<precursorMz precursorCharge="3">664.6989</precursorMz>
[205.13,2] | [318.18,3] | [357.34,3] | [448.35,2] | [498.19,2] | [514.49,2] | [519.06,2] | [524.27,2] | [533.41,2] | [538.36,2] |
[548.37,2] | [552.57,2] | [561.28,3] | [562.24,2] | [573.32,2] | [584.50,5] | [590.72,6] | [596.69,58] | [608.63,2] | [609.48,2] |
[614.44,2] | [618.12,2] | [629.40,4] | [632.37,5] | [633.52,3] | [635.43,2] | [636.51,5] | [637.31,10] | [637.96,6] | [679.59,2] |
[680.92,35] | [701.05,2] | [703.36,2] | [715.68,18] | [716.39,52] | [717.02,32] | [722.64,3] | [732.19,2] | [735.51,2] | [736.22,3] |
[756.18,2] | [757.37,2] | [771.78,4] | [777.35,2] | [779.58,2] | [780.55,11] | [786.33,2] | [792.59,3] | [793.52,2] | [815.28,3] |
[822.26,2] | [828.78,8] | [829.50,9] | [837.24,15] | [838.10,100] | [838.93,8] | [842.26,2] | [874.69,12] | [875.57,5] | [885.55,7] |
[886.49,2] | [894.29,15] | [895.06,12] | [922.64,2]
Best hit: GFLDQASGSAVLLLR(+10.01)PGDR(+10.01), probability 90%
Elemental formula: C74[13C]12H142N18[15N]8O27
Precursor error: +2.3 ppm
Share of listed intensity explained: 57%
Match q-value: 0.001
Protein: Collagen alpha-1(VIII) chain (COL8A1, P27658)
Position in protein: 695-713
Measured neutral mass: 1991.075 Da
Stretches of unproven order: G1-F2, G8-P16, G17-R19
Assigned peaks: 318.18 b3, 357.34 y3, 561.28 b5, 596.69 y17³⁺, 632.37 b6, 637.31 y12²⁺, 680.92 y13²⁺, 716.39 y14²⁺, 780.55 y15²⁺, 829.50 y7-NH3 or y16-NH3²⁺, 838.10 y16²⁺, 894.29 y17²⁺

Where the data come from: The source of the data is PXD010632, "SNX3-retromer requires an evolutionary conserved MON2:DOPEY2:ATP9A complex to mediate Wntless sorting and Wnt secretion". Organism of origin: Homo sapiens. The sample: strain: RPE-1; material: cell lysate; extract: GFP nanotrap immunoprecipitation; silac channels: GFP (light), GFP-SNX3 (medium), GFP-SNX12 (heavy). The sample was digested using trypsin. Fragment spectra were generated by CID and measured on LTQ Orbitrap Velos. MS2 resolution: low (0.5 m/z tolerance).